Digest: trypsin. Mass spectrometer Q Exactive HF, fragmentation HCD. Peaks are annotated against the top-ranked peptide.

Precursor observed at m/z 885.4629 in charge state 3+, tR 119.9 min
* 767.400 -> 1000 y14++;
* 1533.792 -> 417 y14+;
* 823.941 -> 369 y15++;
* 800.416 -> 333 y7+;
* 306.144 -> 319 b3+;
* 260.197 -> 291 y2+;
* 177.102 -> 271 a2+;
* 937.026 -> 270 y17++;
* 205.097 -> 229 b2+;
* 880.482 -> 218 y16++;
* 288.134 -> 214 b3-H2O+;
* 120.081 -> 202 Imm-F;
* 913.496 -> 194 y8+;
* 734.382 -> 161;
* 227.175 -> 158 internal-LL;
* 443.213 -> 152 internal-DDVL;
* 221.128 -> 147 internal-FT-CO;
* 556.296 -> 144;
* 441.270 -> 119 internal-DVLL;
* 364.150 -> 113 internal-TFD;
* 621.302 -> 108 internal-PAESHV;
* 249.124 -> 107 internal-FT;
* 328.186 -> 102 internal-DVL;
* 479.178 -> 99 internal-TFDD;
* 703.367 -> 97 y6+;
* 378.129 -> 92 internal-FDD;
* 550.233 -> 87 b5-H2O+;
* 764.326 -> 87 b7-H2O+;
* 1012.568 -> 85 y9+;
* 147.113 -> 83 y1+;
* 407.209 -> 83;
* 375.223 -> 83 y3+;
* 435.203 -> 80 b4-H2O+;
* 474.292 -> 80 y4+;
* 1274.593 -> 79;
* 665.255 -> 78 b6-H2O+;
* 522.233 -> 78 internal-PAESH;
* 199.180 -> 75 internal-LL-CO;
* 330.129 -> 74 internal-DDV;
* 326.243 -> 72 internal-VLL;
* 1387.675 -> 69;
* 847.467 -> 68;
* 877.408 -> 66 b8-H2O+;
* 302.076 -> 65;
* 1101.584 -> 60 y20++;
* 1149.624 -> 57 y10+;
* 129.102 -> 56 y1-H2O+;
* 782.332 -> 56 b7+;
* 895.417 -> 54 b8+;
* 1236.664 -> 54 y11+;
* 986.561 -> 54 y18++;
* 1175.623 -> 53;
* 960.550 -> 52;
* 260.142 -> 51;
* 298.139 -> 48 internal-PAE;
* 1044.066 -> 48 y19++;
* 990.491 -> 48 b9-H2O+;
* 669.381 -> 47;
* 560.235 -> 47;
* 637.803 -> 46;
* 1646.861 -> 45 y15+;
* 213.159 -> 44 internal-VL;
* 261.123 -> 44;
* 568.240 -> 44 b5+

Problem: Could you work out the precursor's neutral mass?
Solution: Result 2653.367 Da; calc: (m/z − 1.00728) × 3.

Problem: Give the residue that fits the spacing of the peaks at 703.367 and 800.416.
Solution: The spacing comes out at 97.049. That corresponds to proline (P), residue mass 97.053.

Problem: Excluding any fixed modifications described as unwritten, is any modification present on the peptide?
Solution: None to report.

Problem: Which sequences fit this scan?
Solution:
* GFTFDDVLLIPAESHVLPNDVDLK | 99%

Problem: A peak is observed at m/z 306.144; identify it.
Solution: m/z 306.144 is assigned as b3+, that is, the first 3 residues (GFT), charge 1+.